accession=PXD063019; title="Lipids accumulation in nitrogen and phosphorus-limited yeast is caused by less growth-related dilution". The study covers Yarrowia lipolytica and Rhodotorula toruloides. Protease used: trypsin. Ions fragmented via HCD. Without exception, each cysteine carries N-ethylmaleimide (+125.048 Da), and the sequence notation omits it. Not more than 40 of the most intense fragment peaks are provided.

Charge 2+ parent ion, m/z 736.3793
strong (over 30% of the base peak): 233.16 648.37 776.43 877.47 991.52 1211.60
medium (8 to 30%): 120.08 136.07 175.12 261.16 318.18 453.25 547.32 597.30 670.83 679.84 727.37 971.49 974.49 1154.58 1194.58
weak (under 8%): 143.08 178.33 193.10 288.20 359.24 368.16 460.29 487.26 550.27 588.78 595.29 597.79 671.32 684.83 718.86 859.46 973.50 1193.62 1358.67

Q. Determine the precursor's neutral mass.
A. First m/z − 1.00728, then × 2: 1470.744 Da.

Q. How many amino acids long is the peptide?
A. Number of residues: 13.

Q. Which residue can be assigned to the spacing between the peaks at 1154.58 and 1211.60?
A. They sit 57.02 apart, and that matches glycine (G) (residue mass 57.02).

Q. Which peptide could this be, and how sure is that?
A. LFGYNTQTSTAIR
Assignment confidence: very high, 99%

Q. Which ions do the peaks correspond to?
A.
y1	175.12
y2	288.20
y3	359.24
y4	460.29
y5	547.32
y6	648.37
y7	776.43
y8	877.47
y9	991.52
y10	1154.58
y11	1211.60
y12	1358.67
y12²⁺	679.84
b2	261.16
b3	318.18
b5	595.29
y8-H2O	859.46
y9-H2O	973.50
y9-NH3	974.49
y9-H2O²⁺	487.26
y11-NH3	1194.58
y11-H2O²⁺	597.30
y11-NH3²⁺	597.79
y12-H2O²⁺	670.83
y12-NH3²⁺	671.32
a2	233.16
internal FGY	368.16
imm. F	120.08
imm. Y	136.07

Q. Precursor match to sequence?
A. The calculated m/z comes out at 736.3806, for an error of -1.8 ppm.